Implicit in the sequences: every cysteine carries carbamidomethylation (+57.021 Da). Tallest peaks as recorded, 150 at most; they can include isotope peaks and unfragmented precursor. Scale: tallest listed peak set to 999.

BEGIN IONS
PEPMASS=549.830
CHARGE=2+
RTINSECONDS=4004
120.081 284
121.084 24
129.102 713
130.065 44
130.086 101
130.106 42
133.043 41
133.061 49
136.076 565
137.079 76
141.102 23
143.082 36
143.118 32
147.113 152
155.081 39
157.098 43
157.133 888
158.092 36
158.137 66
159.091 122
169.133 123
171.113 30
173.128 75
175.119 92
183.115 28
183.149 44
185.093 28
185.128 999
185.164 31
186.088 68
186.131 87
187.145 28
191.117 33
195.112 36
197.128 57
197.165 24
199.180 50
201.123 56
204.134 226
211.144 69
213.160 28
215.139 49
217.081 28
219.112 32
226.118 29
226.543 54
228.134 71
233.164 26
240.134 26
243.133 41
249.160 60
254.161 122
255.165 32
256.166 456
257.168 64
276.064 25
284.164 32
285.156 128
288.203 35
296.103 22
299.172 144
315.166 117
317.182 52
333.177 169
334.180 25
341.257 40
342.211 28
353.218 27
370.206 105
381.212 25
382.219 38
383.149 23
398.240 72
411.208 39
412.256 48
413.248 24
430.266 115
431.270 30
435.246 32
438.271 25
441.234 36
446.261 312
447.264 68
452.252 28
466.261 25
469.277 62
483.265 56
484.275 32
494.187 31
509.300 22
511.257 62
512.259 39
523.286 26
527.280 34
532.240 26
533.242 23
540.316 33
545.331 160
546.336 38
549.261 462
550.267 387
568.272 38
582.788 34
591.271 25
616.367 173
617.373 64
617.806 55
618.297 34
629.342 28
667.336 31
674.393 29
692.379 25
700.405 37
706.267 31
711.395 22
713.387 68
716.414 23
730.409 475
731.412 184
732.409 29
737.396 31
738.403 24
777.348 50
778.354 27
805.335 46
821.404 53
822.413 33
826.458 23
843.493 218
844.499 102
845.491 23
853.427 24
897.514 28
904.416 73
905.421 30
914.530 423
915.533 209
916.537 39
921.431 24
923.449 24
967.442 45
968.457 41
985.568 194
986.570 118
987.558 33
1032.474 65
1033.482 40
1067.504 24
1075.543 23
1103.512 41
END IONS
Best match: LAALNAVLEGK
Estimated confidence: 0.99
Other possibilities: none
Modifications: none
Formula: C49H87N13O15
Theoretical neutral mass: 1097.6445 Da
Intensity explained: 58%
Bonds covered: 10 of 10
Protein: Amidophosphoribosyltransferase (purF, H9UES0)
Location: 320-330
Organism: Fervidobacterium pennivorans
Order taken from the database: none
Ions assigned: 129.102 (y1-H2O); 130.086 (y1-NH3); 130.106 (y1-H2O M+1); 143.082 (internal AA); 143.118 (internal AV-CO); 147.113 (y1); 157.133 (a2); 158.092 (internal NA-CO); 158.137 (a2 M+1); 171.113 (internal AV); 185.128 (b2); 185.164 (internal VL-CO); 186.088 (internal NA); 186.131 (b2 M+1); 204.134 (y2); 213.160 (internal VL); 215.139 (internal LE-CO); 228.134 (internal LN); 243.133 (internal LE); 256.166 (b3); 257.168 (b3 M+1); 285.156 (internal NAV); 299.172 (internal ALN); 315.166 (y3-H2O); 333.177 (y3); 334.180 (y3 M+1); 370.206 (internal AALN); 398.240 (internal LNAV); 413.248 (y8-H2O++); 446.261 (y4); 447.264 (y4 M+1); 466.261 (b5-NH3); 545.331 (y5); 546.336 (y5 M+1); 616.367 (y6); 617.373 (y6 M+1); 713.387 (y7-NH3); 730.409 (y7); 731.412 (y7 M+1); 732.409 (y7 M+2); 843.493 (y8); 844.499 (y8 M+1); 914.530 (y9); 915.533 (y9 M+1); 916.537 (y9 M+2); 985.568 (y10); 986.570 (y10 M+1)

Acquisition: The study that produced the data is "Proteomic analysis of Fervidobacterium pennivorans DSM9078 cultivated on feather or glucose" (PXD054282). The sample was prepared from Fervidobacterium pennivorans DSM 9078. The sample: strain: DSM 9078; genome: CP003260. Enzyme used for proteolysis: trypsin. Mass spectrometer: Orbitrap Exploris 480.